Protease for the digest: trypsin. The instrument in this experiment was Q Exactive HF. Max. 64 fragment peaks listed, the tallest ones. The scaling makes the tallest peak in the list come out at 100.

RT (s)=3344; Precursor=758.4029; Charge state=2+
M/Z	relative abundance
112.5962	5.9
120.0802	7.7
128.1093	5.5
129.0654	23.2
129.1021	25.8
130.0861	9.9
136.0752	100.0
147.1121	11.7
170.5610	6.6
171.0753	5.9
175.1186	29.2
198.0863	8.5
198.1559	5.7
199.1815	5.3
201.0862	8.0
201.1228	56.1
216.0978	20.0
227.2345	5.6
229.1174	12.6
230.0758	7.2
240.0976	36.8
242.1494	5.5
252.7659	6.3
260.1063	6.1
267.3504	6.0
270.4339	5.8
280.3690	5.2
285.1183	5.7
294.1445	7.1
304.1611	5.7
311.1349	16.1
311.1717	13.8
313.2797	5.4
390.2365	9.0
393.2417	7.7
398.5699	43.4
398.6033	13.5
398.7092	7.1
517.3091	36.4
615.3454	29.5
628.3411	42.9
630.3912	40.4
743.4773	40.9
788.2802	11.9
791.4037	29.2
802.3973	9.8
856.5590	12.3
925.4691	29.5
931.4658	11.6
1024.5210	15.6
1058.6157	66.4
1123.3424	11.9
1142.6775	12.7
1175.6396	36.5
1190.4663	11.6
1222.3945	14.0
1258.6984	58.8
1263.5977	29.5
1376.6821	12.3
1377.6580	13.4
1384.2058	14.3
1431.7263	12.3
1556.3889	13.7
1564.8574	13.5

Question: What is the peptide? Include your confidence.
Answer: EQAESDLIILQTR
Chance of being right: 0.99
Alternatives: nothing close

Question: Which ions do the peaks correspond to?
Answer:
175.1186	y1+
517.3091	y4+
630.3912	y5+
743.4773	y6+
856.5590	y7+
1058.6157	y9+
1258.6984	y11+
240.0976	b2-H2O+
311.1349	b3-H2O+

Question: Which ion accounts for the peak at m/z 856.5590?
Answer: m/z 856.5590 is y7+: the last 7 residues (LIILQTR), charge 1+.

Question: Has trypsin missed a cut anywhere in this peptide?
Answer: None present.

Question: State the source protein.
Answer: Formin-like (A0A3Q0KNX0), residues 395 to 407 (other genes whose proteins hold it: 2).